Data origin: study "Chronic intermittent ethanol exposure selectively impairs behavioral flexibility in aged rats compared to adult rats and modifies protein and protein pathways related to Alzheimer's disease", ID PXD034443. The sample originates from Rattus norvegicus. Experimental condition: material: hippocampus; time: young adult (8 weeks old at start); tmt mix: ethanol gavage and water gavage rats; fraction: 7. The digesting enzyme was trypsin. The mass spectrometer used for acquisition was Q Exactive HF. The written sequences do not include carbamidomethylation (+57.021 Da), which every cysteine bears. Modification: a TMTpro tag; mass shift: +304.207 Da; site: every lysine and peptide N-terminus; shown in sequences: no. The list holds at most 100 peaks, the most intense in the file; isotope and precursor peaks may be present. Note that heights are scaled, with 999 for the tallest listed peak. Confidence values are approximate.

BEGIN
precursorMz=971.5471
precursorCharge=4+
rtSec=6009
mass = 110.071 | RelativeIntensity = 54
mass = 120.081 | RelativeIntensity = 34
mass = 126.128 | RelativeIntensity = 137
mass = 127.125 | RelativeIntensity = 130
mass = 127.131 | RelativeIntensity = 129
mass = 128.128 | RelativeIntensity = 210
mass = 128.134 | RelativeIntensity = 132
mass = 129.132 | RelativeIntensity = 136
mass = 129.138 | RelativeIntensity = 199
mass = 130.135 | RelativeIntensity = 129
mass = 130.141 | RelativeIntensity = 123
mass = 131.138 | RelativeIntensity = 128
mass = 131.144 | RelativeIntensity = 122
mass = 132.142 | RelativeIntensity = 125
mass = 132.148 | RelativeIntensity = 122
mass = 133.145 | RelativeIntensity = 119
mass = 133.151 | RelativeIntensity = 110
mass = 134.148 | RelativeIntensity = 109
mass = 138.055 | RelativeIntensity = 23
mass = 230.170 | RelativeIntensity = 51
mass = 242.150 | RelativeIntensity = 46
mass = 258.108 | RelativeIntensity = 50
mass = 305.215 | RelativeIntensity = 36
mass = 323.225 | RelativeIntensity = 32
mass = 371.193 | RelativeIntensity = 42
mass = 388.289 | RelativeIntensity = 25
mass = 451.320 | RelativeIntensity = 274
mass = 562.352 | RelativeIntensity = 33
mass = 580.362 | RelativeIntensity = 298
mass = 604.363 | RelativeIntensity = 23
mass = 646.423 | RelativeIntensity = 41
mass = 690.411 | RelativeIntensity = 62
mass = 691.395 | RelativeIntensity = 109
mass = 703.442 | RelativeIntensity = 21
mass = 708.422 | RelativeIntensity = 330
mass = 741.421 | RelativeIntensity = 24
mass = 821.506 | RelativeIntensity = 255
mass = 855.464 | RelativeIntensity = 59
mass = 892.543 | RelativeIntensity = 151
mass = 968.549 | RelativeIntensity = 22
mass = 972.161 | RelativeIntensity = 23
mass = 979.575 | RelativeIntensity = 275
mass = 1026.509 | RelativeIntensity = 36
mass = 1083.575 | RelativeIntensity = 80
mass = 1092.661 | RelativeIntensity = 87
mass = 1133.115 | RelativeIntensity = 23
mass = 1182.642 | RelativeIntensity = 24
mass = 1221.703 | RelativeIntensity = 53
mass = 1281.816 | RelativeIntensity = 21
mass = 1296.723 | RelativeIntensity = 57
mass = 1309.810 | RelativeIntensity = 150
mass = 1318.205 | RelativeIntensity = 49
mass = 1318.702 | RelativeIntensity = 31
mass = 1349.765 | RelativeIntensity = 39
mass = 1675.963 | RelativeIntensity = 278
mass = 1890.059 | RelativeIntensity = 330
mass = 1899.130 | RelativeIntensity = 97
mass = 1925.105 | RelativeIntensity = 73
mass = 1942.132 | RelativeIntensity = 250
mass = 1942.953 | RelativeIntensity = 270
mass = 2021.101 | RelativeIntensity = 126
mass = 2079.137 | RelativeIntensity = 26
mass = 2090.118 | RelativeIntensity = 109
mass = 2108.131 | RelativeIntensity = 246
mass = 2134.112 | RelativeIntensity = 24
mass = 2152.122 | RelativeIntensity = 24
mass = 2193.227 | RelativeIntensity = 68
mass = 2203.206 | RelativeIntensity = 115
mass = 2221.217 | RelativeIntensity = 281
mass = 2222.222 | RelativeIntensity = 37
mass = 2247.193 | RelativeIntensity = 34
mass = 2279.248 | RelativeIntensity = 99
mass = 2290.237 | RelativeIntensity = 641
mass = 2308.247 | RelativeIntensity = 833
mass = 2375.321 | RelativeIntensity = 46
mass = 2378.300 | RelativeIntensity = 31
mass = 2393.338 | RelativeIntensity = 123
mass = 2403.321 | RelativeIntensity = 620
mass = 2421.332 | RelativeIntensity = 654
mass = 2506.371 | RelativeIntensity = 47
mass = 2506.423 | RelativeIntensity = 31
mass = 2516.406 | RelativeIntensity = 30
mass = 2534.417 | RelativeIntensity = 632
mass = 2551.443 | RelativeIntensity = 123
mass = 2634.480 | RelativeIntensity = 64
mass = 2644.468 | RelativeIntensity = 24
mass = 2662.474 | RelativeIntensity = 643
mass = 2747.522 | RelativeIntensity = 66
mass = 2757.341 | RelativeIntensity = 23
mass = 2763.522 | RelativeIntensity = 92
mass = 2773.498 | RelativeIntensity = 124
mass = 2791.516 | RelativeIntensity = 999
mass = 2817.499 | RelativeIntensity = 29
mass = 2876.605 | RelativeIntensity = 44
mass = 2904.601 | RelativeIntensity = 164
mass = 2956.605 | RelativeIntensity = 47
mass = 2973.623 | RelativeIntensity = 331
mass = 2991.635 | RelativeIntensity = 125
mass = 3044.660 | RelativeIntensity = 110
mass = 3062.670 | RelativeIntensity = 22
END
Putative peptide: RLESSKPPGDVDMSLSLLQEISALQEK
Confidence: 99%
Elemental formula: C151[13C]21H291N37[15N]6O54S
Monoisotopic mass: 3882.1594 Da
Explained intensity: 86%
Bonds covered: 18 of 26
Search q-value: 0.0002
Observed mass: 3882.159 Da
Peaks accounted for: 451.320 -> y1 +K; 580.362 -> y2 +E; 708.422 -> y3 +Q; 821.506 -> y4 +L; 892.543 -> y5 +A; 979.575 -> y6 +S; 1092.661 -> y7 +I; 1221.703 -> y8 +E; 1349.765 -> y9 +Q; 703.442 -> b3 +RLE; 1309.810 -> b6 +SSK; 1675.963 -> b10; 1890.059 -> b12 +VD; 2021.101 -> b13 +M; 2108.131 -> b14 +S; 2221.217 -> b15 +L; 2308.247 -> b16 +S; 2421.332 -> b17 +L; 2534.417 -> b18 +L; 2662.474 -> b19 +Q; 2791.516 -> b20 +E; 2904.601 -> b21 +I; 2991.635 -> b22 +S; 3062.670 -> b23 +A; 562.352 -> y2-H2O; 690.411 -> y3-H2O; 691.395 -> y3-NH3; 2090.118 -> b14-H2O; 2203.206 -> b15-H2O; 2290.237 -> b16-H2O; 2403.321 -> b17-H2O; 2516.406 -> b18-H2O; 2644.468 -> b19-H2O; 2773.498 -> b20-H2O; 2973.623 -> b22-H2O; 3044.660 -> b23-H2O; 1281.816 -> a6; 2193.227 -> a15; 2393.338 -> a17; 2506.423 -> a18; 2634.480 -> a19; 2763.522 -> a20; 2876.605 -> a21; 242.150 -> LQ internal; 258.108 -> QE internal; 371.193 -> LQE internal; 305.215 -> whole tag; 126.128 -> reporter; 127.125 -> reporter; 127.131 -> reporter; 128.128 -> reporter; 128.134 -> reporter; 129.132 -> reporter; 129.138 -> reporter; 130.135 -> reporter; 130.141 -> reporter; 131.138 -> reporter; 131.144 -> reporter; 132.142 -> reporter; 132.148 -> reporter; 133.145 -> reporter; 133.151 -> reporter; 134.148 -> reporter; 2222.222 -> b15 13C